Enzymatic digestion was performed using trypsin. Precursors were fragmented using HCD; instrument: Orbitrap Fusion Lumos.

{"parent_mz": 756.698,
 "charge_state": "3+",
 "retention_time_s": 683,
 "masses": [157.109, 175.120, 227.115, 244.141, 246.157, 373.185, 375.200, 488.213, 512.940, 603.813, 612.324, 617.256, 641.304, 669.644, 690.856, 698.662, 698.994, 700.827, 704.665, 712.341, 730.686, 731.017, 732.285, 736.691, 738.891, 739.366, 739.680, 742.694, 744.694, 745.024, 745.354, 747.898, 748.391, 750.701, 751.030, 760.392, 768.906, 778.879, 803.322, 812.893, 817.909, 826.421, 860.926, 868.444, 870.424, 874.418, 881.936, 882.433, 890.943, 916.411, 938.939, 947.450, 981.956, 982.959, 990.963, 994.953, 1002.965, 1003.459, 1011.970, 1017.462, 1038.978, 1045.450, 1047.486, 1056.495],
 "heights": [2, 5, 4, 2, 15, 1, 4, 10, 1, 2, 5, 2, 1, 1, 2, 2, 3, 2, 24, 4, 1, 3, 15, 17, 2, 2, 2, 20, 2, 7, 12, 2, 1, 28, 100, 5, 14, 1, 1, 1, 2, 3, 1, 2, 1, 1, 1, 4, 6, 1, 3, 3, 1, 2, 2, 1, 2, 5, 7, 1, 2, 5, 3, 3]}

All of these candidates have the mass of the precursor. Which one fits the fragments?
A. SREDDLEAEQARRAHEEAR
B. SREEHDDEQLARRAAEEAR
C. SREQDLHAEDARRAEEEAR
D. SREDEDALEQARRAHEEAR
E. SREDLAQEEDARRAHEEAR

SREDEDALEQARRAHEEAR, labeled D.

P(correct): 99%
Annotated peaks:
- 157.109: y1-H2O+
- 175.120: y1+
- 227.115: b2-NH3+
- 244.141: b2+
- 246.157: y2+
- 373.185: b3+
- 375.200: y3+
- 488.213: b4+
- 603.813: y10-NH3++
- 612.324: y10++
- 617.256: b5+
- 641.304: y5+
- 700.827: b12++
- 712.341: y6+
- 732.285: b6+
- 750.701: precursor-H2O+++
- 751.030: precursor-NH3+++
- 760.392: y13-NH3++
- 768.906: y13++
- 778.879: b13++
- 803.322: b7+
- 817.909: y14-NH3++
- 826.421: y14++
- 868.444: y7+
- 874.418: b15-NH3++
- 881.936: y15-H2O++
- 882.433: y15-NH3++
- 890.943: y15++
- 916.411: b8+
- 938.939: b16-NH3++
- 947.450: b16++
- 1002.965: b17-H2O++
- 1003.459: b17-NH3++
- 1011.970: b17++
- 1038.978: b18-NH3++
- 1045.450: b9+
- 1047.486: b18++